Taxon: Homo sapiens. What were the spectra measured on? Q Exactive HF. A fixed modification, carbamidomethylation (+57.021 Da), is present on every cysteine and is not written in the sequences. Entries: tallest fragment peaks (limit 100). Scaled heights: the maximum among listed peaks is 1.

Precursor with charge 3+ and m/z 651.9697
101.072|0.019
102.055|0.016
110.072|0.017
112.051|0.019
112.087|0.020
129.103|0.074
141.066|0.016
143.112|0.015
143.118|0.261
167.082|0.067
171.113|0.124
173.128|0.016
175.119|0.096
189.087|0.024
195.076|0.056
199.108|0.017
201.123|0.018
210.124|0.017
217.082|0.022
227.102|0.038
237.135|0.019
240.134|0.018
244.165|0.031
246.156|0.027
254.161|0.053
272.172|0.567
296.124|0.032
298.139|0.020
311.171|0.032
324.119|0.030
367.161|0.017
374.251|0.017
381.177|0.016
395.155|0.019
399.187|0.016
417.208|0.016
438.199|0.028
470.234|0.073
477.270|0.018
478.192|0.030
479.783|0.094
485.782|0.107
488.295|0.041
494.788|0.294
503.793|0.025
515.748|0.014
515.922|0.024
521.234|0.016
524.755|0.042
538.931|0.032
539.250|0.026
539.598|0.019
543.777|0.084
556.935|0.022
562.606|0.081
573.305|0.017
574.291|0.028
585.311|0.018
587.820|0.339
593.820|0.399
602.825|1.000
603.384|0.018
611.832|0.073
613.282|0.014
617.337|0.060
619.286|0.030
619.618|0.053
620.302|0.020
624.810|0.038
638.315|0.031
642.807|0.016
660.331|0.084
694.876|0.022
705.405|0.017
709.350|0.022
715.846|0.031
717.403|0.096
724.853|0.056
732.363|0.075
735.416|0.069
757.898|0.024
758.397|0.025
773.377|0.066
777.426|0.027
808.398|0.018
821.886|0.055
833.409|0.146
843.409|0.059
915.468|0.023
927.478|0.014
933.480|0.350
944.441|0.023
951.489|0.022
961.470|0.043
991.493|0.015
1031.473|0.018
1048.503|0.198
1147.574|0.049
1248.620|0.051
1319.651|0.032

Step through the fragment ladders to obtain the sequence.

Precursor neutral mass is 1952.887 Da (m/z 651.9697, charge state 3+).

Starting from water plus a proton (19.018), the y series reads from the C-terminus:
y1 175.119: +156.101 = R
y2 246.156: +71.037 = A
y3 374.251: +128.095 = K
y4 488.295: +114.044 = N
y5 617.337: +129.042 = E
y6 732.363: +115.026 = D
y7 833.409: +101.046 = T
y8 961.470: +128.061 = Q
y9 1048.503: +87.033 = S
y10 1147.574: +99.071 = V
y11 1248.620: +101.046 = T
y12 1319.651: +71.031 = A
Spacing between the final y ion and MH+: 634.24 = residues not identified by this step

From these steps alone: {634.24}ATVSQTDENKAR.

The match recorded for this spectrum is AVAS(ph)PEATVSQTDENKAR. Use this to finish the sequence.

Gap 634.24 -> AVAS(ph)PE (634.236)
Total: 1952.884 Da calculated, 1952.887 Da from the precursor.

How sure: firm
Labelled peaks:
m/z 101.072: immonium Q
m/z 102.055: immonium E
m/z 112.087: immonium R-NH3
m/z 143.118: a2
m/z 171.113: b2
m/z 175.119: y1
m/z 246.156: y2
m/z 298.139: internal-PEA
m/z 311.171: b4-H3PO4
m/z 374.251: y3
m/z 399.187: internal-PEAT
m/z 417.208: y7++
m/z 488.295: y4
m/z 515.748: y9-H2O++
m/z 524.755: y9++
m/z 574.291: y10++
m/z 617.337: y5
m/z 624.810: y11++
m/z 660.331: y12++
m/z 709.350: b8-H3PO4
m/z 715.846: y13-H2O++
m/z 724.853: y13++
m/z 732.363: y6
m/z 773.377: y14++
m/z 833.409: y7
m/z 843.409: y16-H3PO4++
m/z 944.441: y8-NH3
m/z 961.470: y8
m/z 1031.473: y9-NH3
m/z 1048.503: y9
m/z 1147.574: y10
m/z 1248.620: y11
m/z 1319.651: y12